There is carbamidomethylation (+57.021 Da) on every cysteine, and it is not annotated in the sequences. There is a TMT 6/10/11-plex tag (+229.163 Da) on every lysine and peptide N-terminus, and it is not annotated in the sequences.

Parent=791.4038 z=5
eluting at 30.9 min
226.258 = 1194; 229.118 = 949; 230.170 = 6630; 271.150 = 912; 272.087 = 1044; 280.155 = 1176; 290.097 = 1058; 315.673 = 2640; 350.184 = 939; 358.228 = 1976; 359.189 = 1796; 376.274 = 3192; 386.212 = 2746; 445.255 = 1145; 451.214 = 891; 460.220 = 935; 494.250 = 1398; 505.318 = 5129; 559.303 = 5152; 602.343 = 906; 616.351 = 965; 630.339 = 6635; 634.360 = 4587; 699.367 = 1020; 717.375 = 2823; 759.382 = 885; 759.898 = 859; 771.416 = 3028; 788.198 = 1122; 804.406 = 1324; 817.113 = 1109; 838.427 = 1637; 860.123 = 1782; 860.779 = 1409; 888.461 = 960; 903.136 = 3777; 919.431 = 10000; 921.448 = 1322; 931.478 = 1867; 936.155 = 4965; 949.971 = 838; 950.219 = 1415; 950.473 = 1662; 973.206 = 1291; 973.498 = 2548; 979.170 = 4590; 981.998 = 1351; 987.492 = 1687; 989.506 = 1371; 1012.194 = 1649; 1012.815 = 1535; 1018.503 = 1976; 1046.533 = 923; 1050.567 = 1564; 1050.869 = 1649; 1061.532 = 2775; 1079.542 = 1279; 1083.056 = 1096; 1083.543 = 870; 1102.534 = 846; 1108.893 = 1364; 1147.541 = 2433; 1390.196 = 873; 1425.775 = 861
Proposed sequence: QSNASSDVEVEEKETSVSKEDTDHEEK (99%)
Elemental formula: C153[13C]16H274N38[15N]4O65 | Calculated mass: 3951.9844 Da | Precursor mass error: -0.5 ppm | Intensity explained: 76% | Backbone bonds with an ion: 22 of 26 | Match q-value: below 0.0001 | Protein: PC4 and SFRS1-interacting protein (PSIP1, O75475) | Residues the ladder does not order: S16-V17, S18-E20, T22-D23
What each peak is: 229.12 internal VE | 230.17 intact tag | 272.09 internal SSD-H2O | 290.10 internal SSD | 358.23 b1+ | 376.27 y1+ | 386.21 y4++ | 445.26 b2+ | 494.25 y6++ | 505.32 y2+ | 559.30 b3+ | 602.34 a4+ | 616.35 y3-H2O+ | 630.34 b4+ | 634.36 y3+ | 699.37 b5-H2O+ | 717.38 b5+ | 771.42 y4+ | 804.41 b6+ | 817.11 y15+++ | 838.43 y10++ | 860.12 y16+++ | 903.14 y17+++ | 919.43 b7+ | 931.48 b13++ | 936.16 y18+++ | 973.50 y13-NH3++ | 979.17 y19+++ | 982.00 y13++ | 987.49 y6+ | 989.51 b21+++ | 1012.19 y20+++ | 1018.50 b8+ | 1046.53 b15++ | 1061.53 b23+++ | 1079.54 y22+++ | 1102.53 y7+ | 1147.54 b9+

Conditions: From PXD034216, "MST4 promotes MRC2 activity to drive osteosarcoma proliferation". The sample under study is from Homo sapiens. The sample: strain: SaOS-2; material: osteosarcoma cells; tmt mix: MST4 overexpression and empty vector control, three replicates each. The peptides come from proteins digested with trypsin. MS2 spectra: HCD, acquired on Orbitrap Fusion.